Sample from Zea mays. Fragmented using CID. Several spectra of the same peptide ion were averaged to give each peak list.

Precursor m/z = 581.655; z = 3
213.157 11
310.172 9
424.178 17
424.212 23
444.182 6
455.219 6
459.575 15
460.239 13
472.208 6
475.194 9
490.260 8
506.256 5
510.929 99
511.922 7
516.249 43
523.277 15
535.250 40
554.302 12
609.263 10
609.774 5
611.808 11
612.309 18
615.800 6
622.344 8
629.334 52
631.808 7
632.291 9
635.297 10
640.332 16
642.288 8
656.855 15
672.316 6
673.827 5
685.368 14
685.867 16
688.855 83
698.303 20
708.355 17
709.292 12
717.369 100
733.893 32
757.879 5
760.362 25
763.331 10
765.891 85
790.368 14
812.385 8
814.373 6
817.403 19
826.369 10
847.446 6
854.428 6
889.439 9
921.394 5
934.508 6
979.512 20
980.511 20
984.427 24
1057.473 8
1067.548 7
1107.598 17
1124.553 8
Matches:
#1 VIPGPGDKPM(ox)IVVNYK	very strong
Mods: oxidation on M10
Chemical formula: C80H131N19O22S
Share of listed intensity explained: 56%
Bonds covered: 10 of 15
Residues the ladder does not order: V1-I2, P3-G4, P9-I11, Y15-K16
Marked peaks: 213.157 (b2); 310.172 (y2); 424.178 (internal PGPGD); 424.212 (y3); 490.260 (y8++); 506.256 (y4-NH3); 510.929 (y14+++); 523.277 (y4); 554.302 (y9++); 611.808 (y10++); 622.344 (y5); 631.808 (y11-NH3++); 640.332 (y11++); 642.288 (internal PGDKPM(ox)); 656.855 (y12-CH4SO++); 688.855 (y12++); 708.355 (y13-H2O++); 717.369 (b14++); 733.893 (y14-CH4SO++); 765.891 (y14++); 979.512 (y8); 980.511 (y8 13C); 1107.598 (y9)